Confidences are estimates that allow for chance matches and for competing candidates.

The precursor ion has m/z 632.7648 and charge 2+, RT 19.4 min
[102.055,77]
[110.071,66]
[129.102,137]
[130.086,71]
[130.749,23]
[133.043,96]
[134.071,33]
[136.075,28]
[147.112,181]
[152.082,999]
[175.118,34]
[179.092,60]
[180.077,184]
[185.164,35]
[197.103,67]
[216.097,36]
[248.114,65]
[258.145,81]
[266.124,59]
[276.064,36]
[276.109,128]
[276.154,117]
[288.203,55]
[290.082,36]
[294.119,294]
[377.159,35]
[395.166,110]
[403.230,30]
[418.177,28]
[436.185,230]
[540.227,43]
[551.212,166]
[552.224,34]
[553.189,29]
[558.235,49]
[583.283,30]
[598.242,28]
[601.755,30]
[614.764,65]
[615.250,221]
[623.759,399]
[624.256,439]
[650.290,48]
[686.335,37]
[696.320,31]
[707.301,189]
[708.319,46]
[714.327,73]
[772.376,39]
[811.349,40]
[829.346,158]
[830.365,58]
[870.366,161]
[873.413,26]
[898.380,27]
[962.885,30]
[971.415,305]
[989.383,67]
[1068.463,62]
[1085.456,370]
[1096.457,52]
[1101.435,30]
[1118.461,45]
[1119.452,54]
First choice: [Acetyl]-HNTYGVDC[Carbamidomethyl]EK - 99%
PTMs: acetylation on the N-terminus and carbamidomethylation on C8
Monoisotopic mass: 1263.5190 Da
Mass error: -3.1 ppm
Intensity explained: 80%
Bonds covered: 9 of 9
Protein: Laminin subunit gamma-1 (LAMC1, P11047)
Protein positions: 309-318
Species: Homo sapiens
Observed mass: 1263.515 Da
Ions assigned:
[102.055,77] "immonium E"
[110.071,66] "immonium H"
[129.102,137] "y1-H2O"
[130.086,71] "y1-NH3"
[130.749,23] "unassigned"
[133.043,96] "immonium C(cam)"
[134.071,33] "unassigned"
[136.075,28] "immonium Y"
[147.112,181] "y1"
[152.082,999] "a1"
[175.118,34] "unassigned"
[179.092,60] "unassigned"
[180.077,184] "b1"
[185.164,35] "unassigned"
[197.103,67] "unassigned"
[216.097,36] "internal NT"
[248.114,65] "unassigned"
[258.145,81] "y2-H2O"
[266.124,59] "a2"
[276.064,36] "internal DC[Carbamidomethyl]"
[276.109,128] "b2-H2O"
[276.154,117] "y2"
[288.203,55] "unassigned"
[290.082,36] "internal C[Carbamidomethyl]E"
[294.119,294] "b2"
[377.159,35] "b3-H2O"
[395.166,110] "b3"
[403.230,30] "unassigned"
[418.177,28] "y3-H2O"
[436.185,230] "y3"
[540.227,43] "unassigned"
[551.212,166] "y4"
[552.224,34] "unassigned"
[553.189,29] "unassigned"
[558.235,49] "b4"
[583.283,30] "unassigned"
[598.242,28] "unassigned"
[601.755,30] "unassigned"
[614.764,65] "unassigned"
[615.250,221] "b5"
[623.759,399] "precursor-H2O^2+"
[624.256,439] "precursor-NH3^2+"
[650.290,48] "unassigned"
[686.335,37] "unassigned"
[696.320,31] "unassigned"
[707.301,189] "y6"
[708.319,46] "unassigned"
[714.327,73] "unassigned"
[772.376,39] "unassigned"
[811.349,40] "unassigned"
[829.346,158] "b7"
[830.365,58] "unassigned"
[870.366,161] "y7"
[873.413,26] "unassigned"
[898.380,27] "unassigned"
[962.885,30] "unassigned"
[971.415,305] "y8"
[989.383,67] "b8"
[1068.463,62] "unassigned"
[1085.456,370] "y9"
[1096.457,52] "unassigned"
[1101.435,30] "unassigned"
[1118.461,45] "unassigned"
[1119.452,54] "unassigned"

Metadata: This sample is of Homo sapiens origin. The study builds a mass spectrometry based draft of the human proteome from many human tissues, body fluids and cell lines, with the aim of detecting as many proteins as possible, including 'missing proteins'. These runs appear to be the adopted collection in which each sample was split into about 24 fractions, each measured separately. The peptides result from digestion with trypsin. Fragmentation = HCD.